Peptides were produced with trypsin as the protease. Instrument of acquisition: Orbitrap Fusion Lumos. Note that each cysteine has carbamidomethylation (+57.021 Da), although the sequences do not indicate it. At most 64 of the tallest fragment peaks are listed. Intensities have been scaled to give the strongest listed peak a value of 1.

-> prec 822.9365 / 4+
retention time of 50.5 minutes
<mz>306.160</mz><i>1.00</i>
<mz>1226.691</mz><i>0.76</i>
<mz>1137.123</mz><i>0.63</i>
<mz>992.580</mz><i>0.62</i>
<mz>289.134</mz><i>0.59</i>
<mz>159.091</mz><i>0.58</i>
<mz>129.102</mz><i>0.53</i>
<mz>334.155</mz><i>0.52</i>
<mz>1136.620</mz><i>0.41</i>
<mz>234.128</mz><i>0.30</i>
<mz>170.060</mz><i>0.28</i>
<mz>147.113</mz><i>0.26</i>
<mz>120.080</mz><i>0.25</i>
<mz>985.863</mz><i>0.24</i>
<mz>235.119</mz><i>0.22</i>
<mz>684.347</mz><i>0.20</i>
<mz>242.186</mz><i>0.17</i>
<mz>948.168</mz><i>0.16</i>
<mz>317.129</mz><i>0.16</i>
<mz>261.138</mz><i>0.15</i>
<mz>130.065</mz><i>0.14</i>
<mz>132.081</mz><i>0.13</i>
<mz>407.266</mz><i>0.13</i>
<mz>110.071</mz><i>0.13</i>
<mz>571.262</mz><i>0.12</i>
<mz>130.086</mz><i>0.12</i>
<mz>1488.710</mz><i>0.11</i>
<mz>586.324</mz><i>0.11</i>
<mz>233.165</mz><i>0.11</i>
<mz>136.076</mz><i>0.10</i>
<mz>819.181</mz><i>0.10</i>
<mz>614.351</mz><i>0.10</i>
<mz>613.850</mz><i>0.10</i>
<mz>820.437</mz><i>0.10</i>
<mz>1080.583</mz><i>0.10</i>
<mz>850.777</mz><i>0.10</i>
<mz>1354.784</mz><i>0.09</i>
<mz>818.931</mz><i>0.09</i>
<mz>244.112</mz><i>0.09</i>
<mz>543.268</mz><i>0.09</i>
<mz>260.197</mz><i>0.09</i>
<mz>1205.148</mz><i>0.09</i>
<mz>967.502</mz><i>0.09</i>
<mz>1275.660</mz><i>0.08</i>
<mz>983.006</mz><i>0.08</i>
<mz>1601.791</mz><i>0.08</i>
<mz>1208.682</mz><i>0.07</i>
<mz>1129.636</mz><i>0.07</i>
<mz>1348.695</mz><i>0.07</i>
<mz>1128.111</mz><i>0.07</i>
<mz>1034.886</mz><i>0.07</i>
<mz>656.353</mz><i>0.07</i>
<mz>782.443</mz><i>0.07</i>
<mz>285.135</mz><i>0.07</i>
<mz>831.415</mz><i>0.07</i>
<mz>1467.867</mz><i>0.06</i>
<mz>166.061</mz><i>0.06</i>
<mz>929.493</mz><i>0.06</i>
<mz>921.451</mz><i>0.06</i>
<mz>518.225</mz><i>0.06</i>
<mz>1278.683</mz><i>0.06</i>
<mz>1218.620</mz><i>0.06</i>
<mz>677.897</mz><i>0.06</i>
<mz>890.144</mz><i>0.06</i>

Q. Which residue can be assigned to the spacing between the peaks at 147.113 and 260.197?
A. The spacing of 113.084 matches leucine or isoleucine (L/I), whose residue mass is 113.084.

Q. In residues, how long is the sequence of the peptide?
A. Residues: 27.

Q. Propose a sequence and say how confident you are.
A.
#1 WFIGTQFHPEYQSTVLKPHPLFLDFIK (prob. 0.99)

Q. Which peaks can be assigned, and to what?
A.
immonium H: 110.071
immonium F: 120.080
y1-H2O: 129.102
y1-NH3: 130.086
immonium Y: 136.076
y1: 147.113
immonium W: 159.091
int HP: 235.119
y2-H2O: 242.186
y2: 260.197
int FH: 285.135
a2: 306.160
b2: 334.155
y3: 407.266
int PEYQ: 518.225
int PLFLD: 586.324
y10++: 613.850
y10++ isotope: 614.351
y11++: 677.897
y6: 782.443
y24+++: 948.168
y25+++: 985.863
y8: 992.580
y26+++: 1034.886
y19-NH3++: 1128.111
y9: 1129.636
y19++: 1136.620
y19++ isotope: 1137.123
y20++: 1205.148
y10-H2O: 1208.682
y10: 1226.691
y21++: 1278.683
y11: 1354.784
y12: 1467.867

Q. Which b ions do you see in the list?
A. b2.